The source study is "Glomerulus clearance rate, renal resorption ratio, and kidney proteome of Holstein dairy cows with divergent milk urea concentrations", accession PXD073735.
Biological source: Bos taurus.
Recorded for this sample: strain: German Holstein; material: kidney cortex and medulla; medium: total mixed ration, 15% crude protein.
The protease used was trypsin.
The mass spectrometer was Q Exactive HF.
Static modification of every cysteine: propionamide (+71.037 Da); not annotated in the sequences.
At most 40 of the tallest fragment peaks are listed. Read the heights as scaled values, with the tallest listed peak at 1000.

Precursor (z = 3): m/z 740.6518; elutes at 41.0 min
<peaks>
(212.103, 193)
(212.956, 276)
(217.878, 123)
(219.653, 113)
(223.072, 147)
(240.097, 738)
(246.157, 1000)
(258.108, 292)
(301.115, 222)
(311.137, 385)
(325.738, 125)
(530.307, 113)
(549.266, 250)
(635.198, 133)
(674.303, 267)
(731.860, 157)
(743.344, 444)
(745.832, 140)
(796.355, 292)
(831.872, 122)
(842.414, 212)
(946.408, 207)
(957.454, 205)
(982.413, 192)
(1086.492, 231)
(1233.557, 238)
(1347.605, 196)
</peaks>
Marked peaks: 246.157 = y_2, 549.266 = y_5, 743.344 = y_7, 842.414 = y_8, 957.454 = y_9, 1086.492 = y_10, 1233.557 = y_11, 1347.605 = y_12, 674.303 = y_12^2, 745.832 = y_13^2, 796.355 = y_14^2, 831.872 = y_15^2, 946.408 = y_18^2, 258.108 = b_2, 240.097 = b_2-H2O, 311.137 = b_3-H2O, 301.115 = internal-AGGD
Plausible peptides: {"EQAGGDATE[+14.0157]NFEDVGHSTDAR": "fairly high"}
Elemental formula: C89H134N28O39
Theoretical neutral mass: 2218.9363 Da
Intensity explained: 78%
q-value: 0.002
Protein: Cytochrome b5 (CYB5A, P00171)
Position in protein: 53-73
Species: Bos taurus